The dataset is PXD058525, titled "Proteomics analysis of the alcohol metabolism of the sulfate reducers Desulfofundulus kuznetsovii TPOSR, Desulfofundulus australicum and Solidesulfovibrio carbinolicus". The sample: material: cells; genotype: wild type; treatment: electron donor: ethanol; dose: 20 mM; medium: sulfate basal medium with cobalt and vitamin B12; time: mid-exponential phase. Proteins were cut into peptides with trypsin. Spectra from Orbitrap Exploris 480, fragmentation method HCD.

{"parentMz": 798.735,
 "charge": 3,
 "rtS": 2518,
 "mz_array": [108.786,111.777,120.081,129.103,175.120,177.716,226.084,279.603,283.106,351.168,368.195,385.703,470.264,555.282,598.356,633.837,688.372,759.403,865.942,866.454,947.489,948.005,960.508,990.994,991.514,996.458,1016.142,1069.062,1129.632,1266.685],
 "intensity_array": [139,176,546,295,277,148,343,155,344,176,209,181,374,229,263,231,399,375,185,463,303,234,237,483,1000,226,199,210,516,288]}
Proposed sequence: ENGLSYSVFMHGLTVAGVELDR
Certainty: high
Mods: none
Monoisotopic mass: 2393.1685 Da
Bonds covered: 8 of 21
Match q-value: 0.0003
Source protein: Large ribosomal subunit protein bL20 (rplT, A0A4P6HPH7)
Neutral mass: 2393.183 Da
Order not fixed by the main ion series: E1-L4, S7-M10, G12-V15, G17-D21
Marked peaks: 175.12: y1 | 688.37: y6 | 759.40: y7 | 1129.63: y11 | 1266.69: y12 | 633.84: y12 2+ | 865.94: y16 2+ | 947.49: y17 2+ | 990.99: y18 2+ | 226.08: b2-H2O | 283.11: b3-H2O | 120.08: immonium F